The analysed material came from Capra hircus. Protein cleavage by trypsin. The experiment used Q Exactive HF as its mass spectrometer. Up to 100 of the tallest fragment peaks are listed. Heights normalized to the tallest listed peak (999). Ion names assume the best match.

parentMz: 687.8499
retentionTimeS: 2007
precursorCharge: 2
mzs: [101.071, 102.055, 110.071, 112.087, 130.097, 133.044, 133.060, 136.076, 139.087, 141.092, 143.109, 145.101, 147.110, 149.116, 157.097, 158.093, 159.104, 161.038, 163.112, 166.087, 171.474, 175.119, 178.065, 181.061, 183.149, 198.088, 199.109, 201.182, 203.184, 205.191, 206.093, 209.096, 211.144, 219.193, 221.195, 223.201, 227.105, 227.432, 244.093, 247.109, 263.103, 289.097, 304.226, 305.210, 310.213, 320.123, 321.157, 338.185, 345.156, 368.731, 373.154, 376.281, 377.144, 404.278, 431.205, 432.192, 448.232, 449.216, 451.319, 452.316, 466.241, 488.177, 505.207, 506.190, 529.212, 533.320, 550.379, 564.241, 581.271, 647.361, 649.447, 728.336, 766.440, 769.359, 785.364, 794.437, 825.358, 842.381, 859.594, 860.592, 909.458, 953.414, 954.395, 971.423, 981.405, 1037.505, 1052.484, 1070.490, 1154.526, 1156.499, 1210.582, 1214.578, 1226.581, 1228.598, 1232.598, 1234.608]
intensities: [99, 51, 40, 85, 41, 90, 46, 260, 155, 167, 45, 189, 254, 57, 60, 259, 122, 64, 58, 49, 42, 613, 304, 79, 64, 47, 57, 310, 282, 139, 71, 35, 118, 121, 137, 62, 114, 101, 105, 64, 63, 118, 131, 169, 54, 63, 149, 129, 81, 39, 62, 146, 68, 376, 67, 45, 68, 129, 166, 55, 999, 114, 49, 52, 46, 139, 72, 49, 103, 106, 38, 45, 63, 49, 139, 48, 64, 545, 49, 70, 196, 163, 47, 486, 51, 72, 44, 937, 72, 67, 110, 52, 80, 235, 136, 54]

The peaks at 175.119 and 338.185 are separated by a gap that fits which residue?
A gap of 163.066 fits tyrosine (Y), residue mass 163.063.

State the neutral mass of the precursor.
1373.685 Da, i.e. (m/z − 1.00728) × 2.

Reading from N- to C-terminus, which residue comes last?
Arginine (R).

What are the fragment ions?
imm. Q 101.071, imm. E 102.055, imm. R-NH3 112.087, imm. Y 136.076, y1-NH3 158.093, y1 175.119, int. DQ 244.093, int. FD 263.103, int. GFD 320.123, y2-NH3 321.157, y2 338.185, a1 376.281, int. GGFD 377.144, b1 404.278, y3-H2O 448.232, y3-NH3 449.216, y3 466.241, b2 533.320, y4-NH3 564.241, y4 581.271, b4 647.361, y5 728.336, a5 766.440, y6 785.364, b5 794.437, y7-NH3 825.358, y7 842.381, b6 909.458, y8-H2O 953.414, y8-NH3 954.395, y8 971.423, b7 1037.505

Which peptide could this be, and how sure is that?
[+304.2054]-VEGGFDQYR [almost certain]